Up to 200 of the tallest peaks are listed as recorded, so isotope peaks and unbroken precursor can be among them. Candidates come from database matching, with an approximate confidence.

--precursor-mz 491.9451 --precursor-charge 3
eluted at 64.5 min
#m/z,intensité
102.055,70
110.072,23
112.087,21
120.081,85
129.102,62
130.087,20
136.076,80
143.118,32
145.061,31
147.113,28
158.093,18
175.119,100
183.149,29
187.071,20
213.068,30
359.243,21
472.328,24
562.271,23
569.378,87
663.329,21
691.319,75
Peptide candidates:
* RGNAYELTPLALR (near certain)
Modifications: none
Monoisotopic mass: 1472.8100 Da
Intensity explained: 58%
Bonds covered: 6 of 12
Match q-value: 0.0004
Neutral mass: 1472.813 Da
Residues the ladder does not order: R1-Y5, L7-T8, A11-L12
Assigned peaks: [(102.06, "immonium E"), (112.09, "immonium R-17"), (136.08, "immonium Y"), (158.09, "y1-17"), (175.12, "y1"), (359.24, "y3"), (472.33, "y4"), (562.27, "b5"), (569.38, "y5"), (691.32, "b6")]

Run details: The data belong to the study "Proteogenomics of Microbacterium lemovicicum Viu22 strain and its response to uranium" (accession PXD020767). The sample derives from Microbacterium sp. LEw-1055. Sample conditions: strain: Viu22. The protein sample was treated with trypsin for digestion. The peptides were measured on Q Exactive HF.